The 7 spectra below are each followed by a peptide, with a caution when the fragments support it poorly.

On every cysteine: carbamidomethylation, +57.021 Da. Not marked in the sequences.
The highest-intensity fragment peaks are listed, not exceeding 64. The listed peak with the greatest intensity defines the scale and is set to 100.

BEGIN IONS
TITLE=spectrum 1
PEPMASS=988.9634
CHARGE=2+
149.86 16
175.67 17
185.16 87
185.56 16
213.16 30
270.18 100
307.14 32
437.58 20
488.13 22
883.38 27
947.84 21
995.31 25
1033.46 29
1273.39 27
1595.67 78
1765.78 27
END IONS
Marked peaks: 185.16 = a2 | 213.16 = b2 | 270.18 = b3 | 307.14 = y2
Hits: {"VIGLSCDSISSHVEWCK": "60%"}
Measured neutral mass: 1975.912 Da

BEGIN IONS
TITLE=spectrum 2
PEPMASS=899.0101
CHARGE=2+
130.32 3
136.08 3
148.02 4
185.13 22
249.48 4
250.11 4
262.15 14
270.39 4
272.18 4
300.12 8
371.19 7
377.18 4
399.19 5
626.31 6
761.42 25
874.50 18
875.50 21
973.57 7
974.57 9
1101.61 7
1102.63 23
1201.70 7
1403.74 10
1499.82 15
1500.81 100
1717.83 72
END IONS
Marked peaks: 185.13 = b2 | 262.15 = y2 | 300.12 = PSD internal | 377.18 = y3 | 399.19 = PSDV internal | 761.42 = y7 | 874.50 = y8 | 973.57 = y9 | 1101.61 = y10 | 1499.82 = y14
Hits: {"IAIPSDVQVITIAVDSR": "99%"}
Monoisotopic mass: 1796.0044 Da
Mass error: +0.7 ppm
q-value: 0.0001
Source protein: HECT-type E3 ubiquitin transferase (LOC113492745, A0A7E5VD20)
Measured neutral mass: 1796.006 Da

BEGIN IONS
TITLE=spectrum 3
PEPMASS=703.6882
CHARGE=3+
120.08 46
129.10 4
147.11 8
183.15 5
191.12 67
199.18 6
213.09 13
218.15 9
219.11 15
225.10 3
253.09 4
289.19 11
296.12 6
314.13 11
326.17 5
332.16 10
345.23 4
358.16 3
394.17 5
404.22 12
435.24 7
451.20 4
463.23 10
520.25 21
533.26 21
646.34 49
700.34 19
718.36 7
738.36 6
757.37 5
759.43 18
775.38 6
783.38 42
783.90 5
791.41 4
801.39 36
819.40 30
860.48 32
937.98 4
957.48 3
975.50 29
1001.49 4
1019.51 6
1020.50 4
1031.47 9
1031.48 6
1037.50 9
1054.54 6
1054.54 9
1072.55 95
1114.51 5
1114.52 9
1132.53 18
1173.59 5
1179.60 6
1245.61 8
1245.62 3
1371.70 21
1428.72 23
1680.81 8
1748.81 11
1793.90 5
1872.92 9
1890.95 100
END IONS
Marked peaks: 120.08 = imm F | 129.10 = y1-18 | 147.11 = y1 | 191.12 = a2 | 213.09 = PD internal | 218.15 = y2 | 219.11 = b2 | 289.19 = y3 | 296.12 = TPD-18 internal | 314.13 = TPD internal | 358.16 = LED internal | 404.22 = y4 | 533.26 = y5 | 646.34 = y6 | 759.43 = y7 | 860.48 = y8 | 957.48 = y9-18 | 975.50 = y9 | 1054.54 = p^2 | 1054.54 = y10-18 | 1072.55 = y10 | 1173.59 = y11 | 1371.70 = y13 | 1428.72 = y14 | 1872.92 = b18-18
Hits: {"AFPINHGPTTPDTLLEDAAK isolated at M+1": "90%"}
Monoisotopic mass: 2107.0586 Da
Measured neutral mass: 2108.043 Da (M+1 peak)

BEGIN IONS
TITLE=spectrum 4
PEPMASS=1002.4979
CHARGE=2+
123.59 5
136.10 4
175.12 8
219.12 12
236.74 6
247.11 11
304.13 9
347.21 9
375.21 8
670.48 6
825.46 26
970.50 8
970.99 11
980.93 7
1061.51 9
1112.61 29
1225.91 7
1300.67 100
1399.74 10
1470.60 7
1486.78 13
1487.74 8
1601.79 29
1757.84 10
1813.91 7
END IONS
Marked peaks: 175.12 = y1 | 219.12 = a2 | 247.11 = b2 | 304.13 = b3 | 347.21 = y3 | 825.46 = y7 | 970.50 = p-64^2 | 1112.61 = y10 | 1300.67 = y12 | 1399.74 = y13 | 1486.78 = y14 | 1601.79 = y15
Hits: {"M[Oxidation]VGVDSVGMSTVHEVITAR": "99%"}
Monoisotopic mass: 2002.9816 Da
Mass error: -0.2 ppm
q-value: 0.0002
Source protein: Purine nucleoside phosphorylase (LOC113496055, A0A7E5VS26)
Measured neutral mass: 2002.981 Da

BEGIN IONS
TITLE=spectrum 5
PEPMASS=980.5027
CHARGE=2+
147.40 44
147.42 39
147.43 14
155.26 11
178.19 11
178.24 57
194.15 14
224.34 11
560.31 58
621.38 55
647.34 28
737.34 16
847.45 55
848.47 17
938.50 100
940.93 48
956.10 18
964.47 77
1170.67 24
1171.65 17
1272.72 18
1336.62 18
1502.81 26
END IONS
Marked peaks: 560.31 = y5 | 647.34 = y6 | 847.45 = y8 | 1170.67 = y11 | 1502.81 = y15
Hits: {"TGNNASGSTPLISISPQTSK": "90%"}
Monoisotopic mass: 1958.9909 Da
Mass error: -0.0 ppm
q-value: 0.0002
Source protein: Arf-GAP domain and FG repeat-containing protein 1 isoform X1 (LOC113493209, A0A7E5VF19)
Measured neutral mass: 1958.991 Da

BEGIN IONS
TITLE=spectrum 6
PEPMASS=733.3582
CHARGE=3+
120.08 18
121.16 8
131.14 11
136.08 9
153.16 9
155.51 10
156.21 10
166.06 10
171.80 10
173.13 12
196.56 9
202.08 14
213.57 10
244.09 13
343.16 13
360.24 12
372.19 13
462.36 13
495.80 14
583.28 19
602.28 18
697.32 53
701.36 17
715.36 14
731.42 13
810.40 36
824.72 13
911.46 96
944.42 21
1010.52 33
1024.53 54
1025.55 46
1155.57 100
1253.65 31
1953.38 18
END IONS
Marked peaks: 136.08 = imm Y | 202.08 = b2 | 244.09 = DQ internal | 343.16 = VDQ internal | 583.28 = y5 | 602.28 = b6 | 697.32 = y6 | 810.40 = y7 | 911.46 = y8 | 944.42 = b9 | 1024.53 = y9 | 1155.57 = y10
Hits: {"NSETGIVDQVMLTLNSEGYK": "90%"}
Monoisotopic mass: 2197.0573 Da
Mass error: -2.0 ppm
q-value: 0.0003
Measured neutral mass: 2197.053 Da

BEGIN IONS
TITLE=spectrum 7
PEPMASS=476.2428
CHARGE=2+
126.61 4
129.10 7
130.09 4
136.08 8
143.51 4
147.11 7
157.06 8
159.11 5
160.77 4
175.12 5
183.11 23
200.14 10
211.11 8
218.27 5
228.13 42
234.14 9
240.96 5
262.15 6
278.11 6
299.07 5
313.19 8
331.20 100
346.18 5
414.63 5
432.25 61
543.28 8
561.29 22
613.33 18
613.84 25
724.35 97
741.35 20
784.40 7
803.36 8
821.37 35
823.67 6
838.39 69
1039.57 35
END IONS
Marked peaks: 129.10 = y1-18 | 130.09 = y1-17 | 136.08 = imm Y | 147.11 = y1 | 200.14 = a2 | 211.11 = b2-17 | 228.13 = b2 | 234.14 = y2 | 278.11 = NY internal | 313.19 = y3-18 | 331.20 = y3 | 432.25 = y4 | 543.28 = y5-18 | 561.29 = y5 | 724.35 = y6 | 821.37 = y7-17 | 838.39 = y7
Hits: {"LNYETPSK": "99%"}
Monoisotopic mass: 950.4709 Da
Mass error: +0.1 ppm
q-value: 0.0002
Measured neutral mass: 950.471 Da

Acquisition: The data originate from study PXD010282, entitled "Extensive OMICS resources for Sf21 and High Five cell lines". Species in the dataset: Spodoptera frugiperda and Trichoplusia ni. Peptides were produced with trypsin as the protease. Processing: isotope clusters collapsed and converted to charge 1; other peaks left as measured.